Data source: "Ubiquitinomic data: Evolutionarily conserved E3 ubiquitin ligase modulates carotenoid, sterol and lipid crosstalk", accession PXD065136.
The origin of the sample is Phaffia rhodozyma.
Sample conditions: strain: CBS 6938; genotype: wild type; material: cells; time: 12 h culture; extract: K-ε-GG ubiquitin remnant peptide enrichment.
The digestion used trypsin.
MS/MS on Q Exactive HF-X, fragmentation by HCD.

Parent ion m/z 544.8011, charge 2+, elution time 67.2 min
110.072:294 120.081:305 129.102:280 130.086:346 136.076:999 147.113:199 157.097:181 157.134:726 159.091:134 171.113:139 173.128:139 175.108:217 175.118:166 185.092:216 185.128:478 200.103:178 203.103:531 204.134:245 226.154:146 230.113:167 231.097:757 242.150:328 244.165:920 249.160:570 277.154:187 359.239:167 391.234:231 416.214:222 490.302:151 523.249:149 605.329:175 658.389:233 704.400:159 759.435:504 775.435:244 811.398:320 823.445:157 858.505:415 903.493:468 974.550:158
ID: TEVTLADIAR (secure, 99%)
Mods: none
Calculated mass: 1087.5873 Da
Error: +0.3 ppm
Bond coverage: 5 of 9
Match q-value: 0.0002
Source protein: Mechanosensitive ion channel protein (A0A0F7ST59)
Position in protein: 419-428
Organism: Phaffia rhodozyma
Stretches of unproven order: T1-E2, L5-D7, I8-A9
Ion assignments: y1 = 175.118, a2 = 203.103, b2 = 231.097, y3 = 359.239, y6 = 658.389, y7 = 759.435, y8 = 858.505
Probable second peptide in the scan: LAGAAVDVFPK [z=2] - y1 = 147.113, b2 = 185.128, b3 = 242.150, y2 = 244.165, y3 = 391.234, y4 = 490.302, y5 = 605.329, y6 = 704.400, y7 = 775.435, y9 = 903.493